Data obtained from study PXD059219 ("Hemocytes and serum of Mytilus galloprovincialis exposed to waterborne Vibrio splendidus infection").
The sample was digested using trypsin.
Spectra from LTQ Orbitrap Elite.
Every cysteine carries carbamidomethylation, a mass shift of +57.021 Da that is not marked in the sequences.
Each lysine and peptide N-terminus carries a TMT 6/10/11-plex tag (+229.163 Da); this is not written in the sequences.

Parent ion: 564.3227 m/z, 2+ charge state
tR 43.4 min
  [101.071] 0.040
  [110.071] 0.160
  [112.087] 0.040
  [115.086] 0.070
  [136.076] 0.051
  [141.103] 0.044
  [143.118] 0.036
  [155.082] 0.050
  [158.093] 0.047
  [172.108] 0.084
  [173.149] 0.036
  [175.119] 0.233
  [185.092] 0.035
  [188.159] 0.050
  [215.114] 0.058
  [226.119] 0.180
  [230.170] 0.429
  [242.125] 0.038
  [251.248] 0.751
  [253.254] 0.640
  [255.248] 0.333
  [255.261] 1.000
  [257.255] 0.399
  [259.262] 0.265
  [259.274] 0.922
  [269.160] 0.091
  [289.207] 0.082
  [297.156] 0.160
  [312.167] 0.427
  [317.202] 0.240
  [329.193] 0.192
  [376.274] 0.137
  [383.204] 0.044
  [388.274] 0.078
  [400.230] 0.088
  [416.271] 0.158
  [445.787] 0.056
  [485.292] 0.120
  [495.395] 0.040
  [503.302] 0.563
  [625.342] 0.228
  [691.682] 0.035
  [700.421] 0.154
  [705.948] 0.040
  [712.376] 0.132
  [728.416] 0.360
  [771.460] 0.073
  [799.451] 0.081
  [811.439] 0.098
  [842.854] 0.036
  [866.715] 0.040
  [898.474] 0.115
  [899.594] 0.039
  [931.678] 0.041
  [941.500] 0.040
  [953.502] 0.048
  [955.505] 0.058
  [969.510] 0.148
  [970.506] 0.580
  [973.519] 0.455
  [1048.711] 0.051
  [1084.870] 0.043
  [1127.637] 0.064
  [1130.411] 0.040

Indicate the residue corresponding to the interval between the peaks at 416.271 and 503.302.
It works out to 87.031, which fits serine (S) (residue mass 87.032).

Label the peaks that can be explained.
y1 at 175.119, y3 at 329.193, y4 at 400.230, y6 at 625.342, y7 at 712.376, y8 at 811.439, b1 at 317.202, b2 at 416.271, b3 at 503.302, b5 at 728.416, b6 at 799.451, y1-NH3 at 158.093, y2-NH3 at 215.114, y3-NH3 at 312.167, y4-NH3 at 383.204, b3-H2O at 485.292, a1 at 289.207, a2 at 388.274, a5 at 700.421, a6 at 771.460, precursor at 1127.637, int. APG at 226.119, int. PQA at 297.156, imm Q at 101.071, imm R-NH3 at 112.087, tag ion at 230.170

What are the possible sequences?
SVSPQAPGR
Estimated confidence: 0.99

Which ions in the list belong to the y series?
y1, y3, y4, y6, y7 and y8.

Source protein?
SH2 domain-containing protein (MGAL_10B042320, A0A8B6F025), residues 474 to 482.

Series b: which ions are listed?
b1, b2, b3, b5 and b6.